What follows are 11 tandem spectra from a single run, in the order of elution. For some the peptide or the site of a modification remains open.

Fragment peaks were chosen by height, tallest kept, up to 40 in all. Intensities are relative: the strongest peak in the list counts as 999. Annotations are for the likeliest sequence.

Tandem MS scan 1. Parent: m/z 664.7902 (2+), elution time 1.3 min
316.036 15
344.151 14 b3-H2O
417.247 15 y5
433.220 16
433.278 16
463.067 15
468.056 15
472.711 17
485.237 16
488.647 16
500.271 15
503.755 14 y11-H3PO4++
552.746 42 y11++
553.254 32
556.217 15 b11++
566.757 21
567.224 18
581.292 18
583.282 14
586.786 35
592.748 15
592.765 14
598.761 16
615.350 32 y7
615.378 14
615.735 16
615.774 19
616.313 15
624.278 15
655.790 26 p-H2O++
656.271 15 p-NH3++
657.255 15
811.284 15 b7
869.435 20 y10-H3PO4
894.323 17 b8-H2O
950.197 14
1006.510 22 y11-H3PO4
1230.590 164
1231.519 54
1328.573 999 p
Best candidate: SHHANS[+79.9663]PTAGAAK, 0.90

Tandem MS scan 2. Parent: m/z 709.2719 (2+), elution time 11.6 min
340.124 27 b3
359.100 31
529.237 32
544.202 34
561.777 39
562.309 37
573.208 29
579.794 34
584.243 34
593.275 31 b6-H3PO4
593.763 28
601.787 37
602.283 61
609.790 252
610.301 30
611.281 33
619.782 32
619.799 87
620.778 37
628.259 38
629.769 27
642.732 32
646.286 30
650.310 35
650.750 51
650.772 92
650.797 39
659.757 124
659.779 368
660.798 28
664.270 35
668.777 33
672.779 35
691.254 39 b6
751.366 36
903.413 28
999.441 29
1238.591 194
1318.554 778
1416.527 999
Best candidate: HSDS[+79.9663]IARS[+79.9663]PC[+57.0215]K, 0.40; HS[+79.9663]DSIARS[+79.9663]PC[+57.0215]K, 0.20; none of these, 0.40

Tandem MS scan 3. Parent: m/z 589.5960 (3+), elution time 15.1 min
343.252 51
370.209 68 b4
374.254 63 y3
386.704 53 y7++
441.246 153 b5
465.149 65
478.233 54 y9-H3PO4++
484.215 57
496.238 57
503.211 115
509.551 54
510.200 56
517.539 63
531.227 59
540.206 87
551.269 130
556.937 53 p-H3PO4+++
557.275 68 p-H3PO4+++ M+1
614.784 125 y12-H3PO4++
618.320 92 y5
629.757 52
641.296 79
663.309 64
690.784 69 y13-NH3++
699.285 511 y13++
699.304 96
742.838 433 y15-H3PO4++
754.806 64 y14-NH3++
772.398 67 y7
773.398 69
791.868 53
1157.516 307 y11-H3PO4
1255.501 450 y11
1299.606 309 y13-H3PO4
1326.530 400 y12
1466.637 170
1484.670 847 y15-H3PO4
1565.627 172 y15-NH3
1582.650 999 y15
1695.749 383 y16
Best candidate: ALGQAASDNS[+79.9663]GPEDAKR, 0.95

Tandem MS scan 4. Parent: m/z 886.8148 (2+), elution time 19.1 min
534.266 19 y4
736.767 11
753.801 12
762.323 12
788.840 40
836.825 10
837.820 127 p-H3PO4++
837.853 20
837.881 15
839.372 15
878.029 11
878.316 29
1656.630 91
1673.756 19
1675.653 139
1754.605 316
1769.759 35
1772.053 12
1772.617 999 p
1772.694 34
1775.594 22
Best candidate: ERS[+79.9663]DSGGSSS[+79.9663]EPFDR, 0.10; ERS[+79.9663]DSGGSS[+79.9663]SEPFDR, 0.05; ERS[+79.9663]DSGGS[+79.9663]SSEPFDR, 0.05; ERSDS[+79.9663]GGSSS[+79.9663]EPFDR, 0.05; none of these, 0.75

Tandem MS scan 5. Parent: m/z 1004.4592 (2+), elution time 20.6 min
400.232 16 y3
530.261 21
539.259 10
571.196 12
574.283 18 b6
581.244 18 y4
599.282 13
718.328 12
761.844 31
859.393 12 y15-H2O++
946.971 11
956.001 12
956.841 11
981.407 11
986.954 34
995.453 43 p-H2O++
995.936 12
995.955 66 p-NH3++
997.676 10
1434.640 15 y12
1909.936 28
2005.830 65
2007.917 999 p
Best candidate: QGSITSPQANEQSVT[+79.9663]PQR, 0.55; none of these, 0.45

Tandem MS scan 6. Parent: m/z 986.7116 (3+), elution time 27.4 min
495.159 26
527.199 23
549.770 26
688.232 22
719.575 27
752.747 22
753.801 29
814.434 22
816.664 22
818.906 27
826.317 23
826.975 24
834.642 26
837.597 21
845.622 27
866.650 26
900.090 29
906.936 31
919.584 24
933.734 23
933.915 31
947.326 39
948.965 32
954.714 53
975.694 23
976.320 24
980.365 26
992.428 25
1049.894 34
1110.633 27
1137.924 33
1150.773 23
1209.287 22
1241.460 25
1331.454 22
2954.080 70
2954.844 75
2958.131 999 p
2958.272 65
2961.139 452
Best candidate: GRLDSSEMDHSENEDY[+79.9663]TM[+15.9949]SS[+79.9663]PLPGK, 0.20; GRLDSSEMDHSENEDYTM[+15.9949]S[+79.9663]S[+79.9663]PLPGK, 0.05; GRLDSSEMDHSENEDY[+79.9663]TM[+15.9949]S[+79.9663]SPLPGK, 0.05; none of these, 0.70

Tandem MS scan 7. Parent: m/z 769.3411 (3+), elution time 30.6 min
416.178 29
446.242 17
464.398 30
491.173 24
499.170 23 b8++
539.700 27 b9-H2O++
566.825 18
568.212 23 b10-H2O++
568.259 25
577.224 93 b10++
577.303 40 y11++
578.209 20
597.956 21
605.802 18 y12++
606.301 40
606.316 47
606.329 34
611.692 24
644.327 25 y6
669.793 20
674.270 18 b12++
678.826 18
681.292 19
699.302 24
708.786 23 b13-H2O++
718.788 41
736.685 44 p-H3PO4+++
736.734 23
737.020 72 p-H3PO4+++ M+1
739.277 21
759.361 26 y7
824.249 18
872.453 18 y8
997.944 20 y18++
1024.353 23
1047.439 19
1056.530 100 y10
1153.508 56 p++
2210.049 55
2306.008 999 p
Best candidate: [-17.0265]-QLSHDHES[+79.9663]VGPPSLDAQPNSK, 0.65; [-17.0265]-QLS[+79.9663]HDHESVGPPSLDAQPNSK, 0.20

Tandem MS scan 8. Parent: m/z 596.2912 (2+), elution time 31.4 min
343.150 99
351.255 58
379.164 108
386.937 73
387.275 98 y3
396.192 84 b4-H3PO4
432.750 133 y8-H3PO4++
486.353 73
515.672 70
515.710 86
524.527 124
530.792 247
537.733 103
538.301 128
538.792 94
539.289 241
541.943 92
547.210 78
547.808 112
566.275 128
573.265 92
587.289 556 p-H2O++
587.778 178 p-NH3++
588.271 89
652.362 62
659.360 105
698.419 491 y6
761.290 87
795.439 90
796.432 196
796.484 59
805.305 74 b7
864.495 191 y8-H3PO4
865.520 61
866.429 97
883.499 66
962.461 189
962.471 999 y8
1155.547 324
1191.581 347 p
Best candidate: QTPS[+79.9663]PDVVLR, 0.90

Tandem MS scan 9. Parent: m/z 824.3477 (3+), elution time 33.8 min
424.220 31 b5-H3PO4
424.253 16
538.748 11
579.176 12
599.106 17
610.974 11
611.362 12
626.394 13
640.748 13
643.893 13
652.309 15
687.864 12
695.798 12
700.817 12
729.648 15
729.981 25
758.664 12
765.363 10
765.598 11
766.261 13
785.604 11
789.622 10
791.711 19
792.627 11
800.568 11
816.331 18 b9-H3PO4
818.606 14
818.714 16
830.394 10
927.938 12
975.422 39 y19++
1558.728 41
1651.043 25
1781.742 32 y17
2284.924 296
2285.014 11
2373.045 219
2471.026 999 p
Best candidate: VS[+79.9663]PASPAGS[+79.9663]PSADFAVHGESLGDR, 0.15; VSPAS[+79.9663]PAGS[+79.9663]PSADFAVHGESLGDR, 0.15; VS[+79.9663]PASPAGSPSADFAVHGES[+79.9663]LGDR, 0.10; VSPAS[+79.9663]PAGSPSADFAVHGES[+79.9663]LGDR, 0.10; none of these, 0.50

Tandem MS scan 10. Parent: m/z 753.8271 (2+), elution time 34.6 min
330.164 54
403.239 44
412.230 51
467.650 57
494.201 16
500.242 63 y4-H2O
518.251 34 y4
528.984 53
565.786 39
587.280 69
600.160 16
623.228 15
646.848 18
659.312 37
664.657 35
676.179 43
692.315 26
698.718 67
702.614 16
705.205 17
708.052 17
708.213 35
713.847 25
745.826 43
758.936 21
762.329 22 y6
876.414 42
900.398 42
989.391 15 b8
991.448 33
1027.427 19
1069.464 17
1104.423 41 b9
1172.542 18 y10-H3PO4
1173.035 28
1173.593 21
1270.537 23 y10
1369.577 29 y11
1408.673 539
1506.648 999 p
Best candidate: HVLS[+79.9663]DLEDDEVR, 0.90

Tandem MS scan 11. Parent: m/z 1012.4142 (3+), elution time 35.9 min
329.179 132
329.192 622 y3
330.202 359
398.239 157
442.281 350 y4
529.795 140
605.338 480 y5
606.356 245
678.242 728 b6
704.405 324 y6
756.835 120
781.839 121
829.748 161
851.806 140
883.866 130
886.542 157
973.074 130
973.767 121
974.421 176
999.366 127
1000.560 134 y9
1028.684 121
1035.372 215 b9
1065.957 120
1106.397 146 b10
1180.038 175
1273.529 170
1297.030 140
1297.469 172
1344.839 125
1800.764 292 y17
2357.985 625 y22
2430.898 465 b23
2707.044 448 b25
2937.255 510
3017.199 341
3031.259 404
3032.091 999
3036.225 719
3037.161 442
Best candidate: TC[+57.0215]ETGEPMEAESGDTSS[+79.9663]EGPAQVYLPGR, 0.50; TC[+57.0215]ETGEPMEAESGDTS[+79.9663]SEGPAQVYLPGR, 0.30; TC[+57.0215]ETGEPMEAESGDT[+79.9663]SSEGPAQVYLPGR, 0.10; none of these, 0.10

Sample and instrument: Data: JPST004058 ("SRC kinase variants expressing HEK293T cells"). The sample is from Homo sapiens. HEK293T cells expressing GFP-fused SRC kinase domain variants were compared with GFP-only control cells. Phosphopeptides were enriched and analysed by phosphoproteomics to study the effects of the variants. Recorded for this sample: strain: HEK293T; material: cell lysate; extract: TiO2 phosphopeptide enrichment. Proteolysis: trypsin.